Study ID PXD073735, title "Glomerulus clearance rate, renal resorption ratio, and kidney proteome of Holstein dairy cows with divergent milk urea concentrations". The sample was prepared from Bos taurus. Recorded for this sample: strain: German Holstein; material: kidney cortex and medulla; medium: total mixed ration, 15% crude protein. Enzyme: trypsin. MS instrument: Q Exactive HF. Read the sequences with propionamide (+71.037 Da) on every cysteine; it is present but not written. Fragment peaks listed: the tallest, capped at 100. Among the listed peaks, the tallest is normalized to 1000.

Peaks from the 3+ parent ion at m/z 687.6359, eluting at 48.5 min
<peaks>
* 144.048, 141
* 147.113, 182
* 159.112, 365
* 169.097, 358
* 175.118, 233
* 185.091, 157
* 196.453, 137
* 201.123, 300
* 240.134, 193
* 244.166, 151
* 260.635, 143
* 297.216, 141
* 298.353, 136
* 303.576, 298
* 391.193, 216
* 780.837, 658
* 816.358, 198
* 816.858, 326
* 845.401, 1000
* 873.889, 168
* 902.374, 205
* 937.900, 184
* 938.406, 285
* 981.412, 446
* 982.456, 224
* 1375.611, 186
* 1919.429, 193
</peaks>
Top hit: VSAGDAWSSSMHPDIESER
Probability: 0.99
Mods: none; Chemical formula: C85H129N25O33S; Bonds covered: 9 of 18; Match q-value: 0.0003; Source protein: Acyl-coenzyme A oxidase (ACOX2, A0AAA9TCA5); Organism: Bos taurus; Precursor neutral mass: 2059.886 Da; Order not fixed by the main ion series: G4-D5, W7-M11, P13-E16, S17-E18
Peaks accounted for: 159.112: a2; 169.097: b2-18; 175.118: y1; 240.134: b3-18; 391.193: y3; 780.837: y13^2; 816.358: y14^2; 816.858: y14^2+i; 845.401: y7; 902.374: y16^2; 937.900: y17^2; 938.406: y17^2+i; 981.412: y18^2; 982.456: y8